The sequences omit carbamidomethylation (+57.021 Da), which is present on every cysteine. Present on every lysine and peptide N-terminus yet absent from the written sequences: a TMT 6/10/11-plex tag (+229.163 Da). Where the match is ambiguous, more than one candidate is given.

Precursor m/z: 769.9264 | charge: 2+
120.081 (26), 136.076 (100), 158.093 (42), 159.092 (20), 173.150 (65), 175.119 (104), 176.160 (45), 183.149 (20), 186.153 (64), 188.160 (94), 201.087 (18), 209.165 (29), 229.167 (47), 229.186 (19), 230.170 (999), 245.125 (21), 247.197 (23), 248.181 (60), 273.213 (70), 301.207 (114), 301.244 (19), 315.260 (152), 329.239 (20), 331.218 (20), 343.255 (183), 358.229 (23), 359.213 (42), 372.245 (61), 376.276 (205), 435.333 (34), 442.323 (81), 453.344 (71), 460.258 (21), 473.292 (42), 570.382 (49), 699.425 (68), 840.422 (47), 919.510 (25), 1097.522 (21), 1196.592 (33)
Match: IVQEYGASSLSR 99%
PTMs: only the fixed ones
Mass error: +5.2 ppm
Backbone bonds with an ion: 6 of 11
Order taken from the database: Y5-G6, A7-S11
Identified fragments:
120.081 26 ?
136.076 100 imm. Y
158.093 42 y1-NH3
159.092 20 ?
173.150 65 ?
175.119 104 y1
176.160 45 ?
183.149 20 ?
186.153 64 ?
188.160 94 ?
201.087 18 ?
209.165 29 ?
229.167 47 ?
229.186 19 ?
230.170 999 intact tag
245.125 21 y2-NH3
247.197 23 ?
248.181 60 ?
273.213 70 ?
301.207 114 ?
301.244 19 ?
315.260 152 a1
329.239 20 ?
331.218 20 ?
343.255 183 b1
358.229 23 ?
359.213 42 ?
372.245 61 ?
376.276 205 ?
435.333 34 ?
442.323 81 b2
453.344 71 ?
460.258 21 ?
473.292 42 ?
570.382 49 b3
699.425 68 b4
840.422 47 y8
919.510 25 b6
1097.522 21 y10
1196.592 33 y11

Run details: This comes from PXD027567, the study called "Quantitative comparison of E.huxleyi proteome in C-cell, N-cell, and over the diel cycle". The sample material stems from Emiliania huxleyi. Digestion: trypsin. The fragmentation method was HCD, and the measurements were made on Q Exactive HF.